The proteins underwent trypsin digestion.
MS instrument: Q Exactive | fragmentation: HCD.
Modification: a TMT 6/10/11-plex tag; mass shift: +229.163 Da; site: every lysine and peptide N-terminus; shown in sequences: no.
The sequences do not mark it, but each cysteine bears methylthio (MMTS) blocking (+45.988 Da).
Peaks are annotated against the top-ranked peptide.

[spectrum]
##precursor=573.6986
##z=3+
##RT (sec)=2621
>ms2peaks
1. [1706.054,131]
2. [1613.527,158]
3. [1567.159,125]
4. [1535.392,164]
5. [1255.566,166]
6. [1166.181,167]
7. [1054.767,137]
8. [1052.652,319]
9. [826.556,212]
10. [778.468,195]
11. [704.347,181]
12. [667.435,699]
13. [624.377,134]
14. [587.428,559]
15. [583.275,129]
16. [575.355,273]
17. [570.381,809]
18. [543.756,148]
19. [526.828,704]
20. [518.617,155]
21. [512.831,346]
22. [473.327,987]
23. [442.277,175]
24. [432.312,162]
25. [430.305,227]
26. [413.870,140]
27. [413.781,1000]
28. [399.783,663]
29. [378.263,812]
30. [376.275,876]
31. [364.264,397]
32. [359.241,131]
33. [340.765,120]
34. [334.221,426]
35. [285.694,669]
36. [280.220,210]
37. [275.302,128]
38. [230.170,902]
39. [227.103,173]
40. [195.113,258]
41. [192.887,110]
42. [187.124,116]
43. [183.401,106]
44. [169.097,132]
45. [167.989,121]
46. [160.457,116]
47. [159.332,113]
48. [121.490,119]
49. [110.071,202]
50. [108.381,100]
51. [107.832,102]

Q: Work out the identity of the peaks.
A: 376.275 = y1 +K; 473.327 = y2 +P; 570.381 = y3 +P; 285.694 = y3^2+; 667.435 = y4 +P; 334.221 = y4^2+; 587.428 = b1 +K; 378.263 = b3^2+ +PA; 826.556 = b4 +A; 413.781 = b4^2+; 1052.652 = b6 +PE; 526.828 = b6^2+; 575.355 = b7^2+ +P; 778.468 = y5-H2O; 169.097 = int PA; 195.113 = int PP; 227.103 = int PE; 230.170 = tag ion

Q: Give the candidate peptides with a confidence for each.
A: KPAAPEPPPK
Conf.: 99%